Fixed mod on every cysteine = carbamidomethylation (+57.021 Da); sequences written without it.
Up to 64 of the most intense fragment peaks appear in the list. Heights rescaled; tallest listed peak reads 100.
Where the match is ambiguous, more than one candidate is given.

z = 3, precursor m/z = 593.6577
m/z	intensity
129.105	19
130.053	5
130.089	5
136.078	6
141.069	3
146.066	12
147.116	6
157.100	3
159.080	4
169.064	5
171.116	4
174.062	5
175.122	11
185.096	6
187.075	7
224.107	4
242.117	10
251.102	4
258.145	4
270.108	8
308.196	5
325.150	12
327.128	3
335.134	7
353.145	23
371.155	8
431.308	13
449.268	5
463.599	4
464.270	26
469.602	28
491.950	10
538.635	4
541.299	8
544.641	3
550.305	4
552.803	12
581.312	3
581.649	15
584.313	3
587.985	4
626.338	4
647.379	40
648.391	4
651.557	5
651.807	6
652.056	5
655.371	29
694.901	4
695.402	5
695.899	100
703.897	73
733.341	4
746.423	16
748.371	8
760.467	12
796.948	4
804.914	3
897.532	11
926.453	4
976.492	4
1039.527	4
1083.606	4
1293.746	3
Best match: Q(+0.98)GTTPPIWHLTDKKR
Est. probability: 0.98
Also possible: nothing close
Mods: deamidation on Q1; Formula: C80H127N23O23; Share of listed intensity explained: 38%; Cleavages seen: 10 of 14; From protein: Double-stranded RNA-specific adenosine deaminase (ADAR, P55265); Location: 346-360; Neutral mass: 1777.951 Da
Identified fragments: 175.122 is y1, 431.308 is y3, 647.379 is y5, 760.467 is y6, 897.532 is y7, 449.268 is y7++, 1083.606 is y8, 1293.746 is y10, 695.899 is y11++, 746.423 is y12++, 796.948 is y13++, 187.075 is b2, 169.064 is b2-H2O, 270.108 is b3-H2O, 371.155 is b4-H2O, 159.080 is a2, 587.985 is precursor-NH3+++, 308.196 is internal-PPI

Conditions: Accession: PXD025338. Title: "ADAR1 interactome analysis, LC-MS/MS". Source species: Homo sapiens. Sample details: strain: HEK-293T; material: cells. Enzyme used for proteolysis: trypsin. Run on Q Exactive, fragmented with HCD.